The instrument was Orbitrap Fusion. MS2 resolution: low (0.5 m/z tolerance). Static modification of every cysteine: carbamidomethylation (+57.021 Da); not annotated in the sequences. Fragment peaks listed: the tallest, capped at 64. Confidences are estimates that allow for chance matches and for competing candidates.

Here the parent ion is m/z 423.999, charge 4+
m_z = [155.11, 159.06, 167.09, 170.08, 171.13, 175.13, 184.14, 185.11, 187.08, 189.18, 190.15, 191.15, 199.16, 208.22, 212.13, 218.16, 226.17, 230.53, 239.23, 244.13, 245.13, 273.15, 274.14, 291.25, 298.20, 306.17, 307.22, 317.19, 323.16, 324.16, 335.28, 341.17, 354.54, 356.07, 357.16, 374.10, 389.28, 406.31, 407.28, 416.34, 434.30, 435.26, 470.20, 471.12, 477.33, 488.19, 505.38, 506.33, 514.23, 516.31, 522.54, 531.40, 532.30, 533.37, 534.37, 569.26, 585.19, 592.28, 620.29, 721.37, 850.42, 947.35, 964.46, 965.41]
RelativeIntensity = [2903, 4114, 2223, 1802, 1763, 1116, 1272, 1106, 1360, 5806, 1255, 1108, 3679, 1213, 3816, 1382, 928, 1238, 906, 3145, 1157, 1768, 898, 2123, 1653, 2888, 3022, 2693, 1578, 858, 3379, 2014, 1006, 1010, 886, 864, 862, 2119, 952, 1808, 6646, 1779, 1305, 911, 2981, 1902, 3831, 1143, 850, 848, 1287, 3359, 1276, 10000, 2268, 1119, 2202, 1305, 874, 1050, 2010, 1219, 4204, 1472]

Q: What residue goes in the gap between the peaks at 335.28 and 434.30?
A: A gap of 99.02 fits valine (V), residue mass 99.07.

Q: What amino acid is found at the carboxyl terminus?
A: Lysine, symbol K.

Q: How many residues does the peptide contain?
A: Number of residues: 14.

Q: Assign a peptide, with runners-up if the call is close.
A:
1) K[+8.0142]VVVVVPNEEDWK[+8.0142]K[+8.0142] (99%)

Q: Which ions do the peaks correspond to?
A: y1 155.11 | y2 291.25 | y3 477.33 | y3 2+ 239.23 | y4 592.28 | y5 721.37 | y6 850.42 | y7 964.46 | y8 2+ 531.40 | b3 335.28 | b4 434.30 | b5 533.37 | b4-H2O 416.34 | b5-NH3 516.31 | a2 208.22 | a3 307.22 | a4 406.31 | a5 505.38 | b2-H2O or b4 2+ 218.16 | b3-H2O or b6 2+ 317.19 | imm(W) 159.06 | b4 isotope 435.26 | b5 isotope 534.37 | y7 isotope 965.41

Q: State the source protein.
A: Heterogeneous nuclear ribonucleoprotein U-like protein 2 (HNRNPUL2, Q1KMD3), residues 558 to 571.

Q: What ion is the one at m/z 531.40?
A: m/z 531.40 = y8 2+; the last 8 residues (PNEEDWKK), charge 2+.

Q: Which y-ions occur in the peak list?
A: y1, y2, y3, y4, y5, y6, y7 and y8.

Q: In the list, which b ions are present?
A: b3, b4 and b5.